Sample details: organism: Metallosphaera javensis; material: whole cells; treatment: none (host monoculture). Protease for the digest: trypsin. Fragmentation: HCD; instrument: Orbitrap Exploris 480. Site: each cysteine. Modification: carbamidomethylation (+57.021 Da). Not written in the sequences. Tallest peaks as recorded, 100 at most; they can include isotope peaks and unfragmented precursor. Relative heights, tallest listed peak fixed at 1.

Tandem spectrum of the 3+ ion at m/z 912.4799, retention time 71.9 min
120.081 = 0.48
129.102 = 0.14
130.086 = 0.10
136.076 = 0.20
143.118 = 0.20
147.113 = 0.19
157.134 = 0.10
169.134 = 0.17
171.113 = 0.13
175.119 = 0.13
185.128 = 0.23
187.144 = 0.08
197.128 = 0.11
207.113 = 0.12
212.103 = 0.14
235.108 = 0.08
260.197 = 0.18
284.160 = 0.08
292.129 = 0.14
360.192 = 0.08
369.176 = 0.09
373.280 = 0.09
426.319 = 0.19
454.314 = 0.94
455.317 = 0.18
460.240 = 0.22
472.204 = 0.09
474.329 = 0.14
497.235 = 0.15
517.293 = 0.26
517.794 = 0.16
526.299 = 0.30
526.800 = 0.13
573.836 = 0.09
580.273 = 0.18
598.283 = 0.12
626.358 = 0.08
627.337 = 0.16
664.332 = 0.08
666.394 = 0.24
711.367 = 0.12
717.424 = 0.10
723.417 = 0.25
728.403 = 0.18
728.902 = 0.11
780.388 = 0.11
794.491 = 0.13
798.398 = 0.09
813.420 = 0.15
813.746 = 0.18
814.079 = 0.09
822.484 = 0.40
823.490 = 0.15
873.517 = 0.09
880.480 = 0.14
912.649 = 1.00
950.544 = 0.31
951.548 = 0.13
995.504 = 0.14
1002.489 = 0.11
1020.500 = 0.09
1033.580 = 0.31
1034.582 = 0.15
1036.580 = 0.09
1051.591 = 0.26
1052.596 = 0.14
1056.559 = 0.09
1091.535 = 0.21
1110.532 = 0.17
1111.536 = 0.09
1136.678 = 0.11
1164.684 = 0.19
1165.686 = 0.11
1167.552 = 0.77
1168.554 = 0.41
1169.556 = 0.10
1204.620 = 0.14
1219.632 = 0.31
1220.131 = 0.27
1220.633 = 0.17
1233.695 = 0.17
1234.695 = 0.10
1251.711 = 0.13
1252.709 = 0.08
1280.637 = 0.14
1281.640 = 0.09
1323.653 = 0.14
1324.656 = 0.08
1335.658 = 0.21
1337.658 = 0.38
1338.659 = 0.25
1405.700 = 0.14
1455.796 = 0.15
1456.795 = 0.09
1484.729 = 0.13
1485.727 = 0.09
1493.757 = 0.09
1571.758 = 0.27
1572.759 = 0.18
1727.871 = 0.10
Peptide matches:
1) RIAIPN(+0.98)GVQTISFGLGDDYNETILK, probability 98%
Formula: C122H195N31O40; Monoisotopic mass: 2734.4178 Da; Share of listed intensity explained: 69%; Backbone bonds with an ion: 18 of 24; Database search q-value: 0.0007; Order taken from the database: R1-I4, P5-N6, Y19-E21
Labelled peaks:
ion	m/z
immonium F	120.08
y1-H2O	129.10
y1-NH3	130.09
immonium Y	136.08
GL-CO internal	143.12
y1	147.11
IA-CO internal	157.13
GL internal	171.11
IA internal	185.13
y3 2+	187.14
SF-CO internal	207.11
SF internal	235.11
y2	260.20
SFG internal	292.13
PN(+0.98)GV internal	369.18
y3	373.28
a4	426.32
b4	454.31
b4 M+1	455.32
y4	474.33
PN(+0.98)GVQ internal	497.24
b10-H2O 2+	517.29
b10-H2O 2+ M+1	517.79
b10 2+	526.30
b10 2+ M+1	526.80
b11-H2O 2+	573.84
PN(+0.98)GVQT internal	598.28
b12 2+	626.36
b6	666.39
b7	723.42
b14 2+	728.40
b14 2+ M+1	728.90
a8	794.49
b8	822.48
b8 M+1	823.49
y7	880.48
b9	950.54
b9 M+1	951.55
y8	995.50
b10-H2O	1033.58
b10-H2O M+1	1034.58
b10	1051.59
b10 M+1	1052.60
y9	1110.53
y9 M+1	1111.54
a11	1136.68
b11	1164.68
b11 M+1	1165.69
y10	1167.55
y10 M+1	1168.55
y10 M+2	1169.56
b12-H2O	1233.70
b12-H2O M+1	1234.70
b12	1251.71
b12 M+1	1252.71
y11	1280.64
y11 M+1	1281.64
y12	1337.66
y12 M+1	1338.66
b14	1455.80
b14 M+1	1456.80
y13	1484.73
y13 M+1	1485.73
y14	1571.76
y14 M+1	1572.76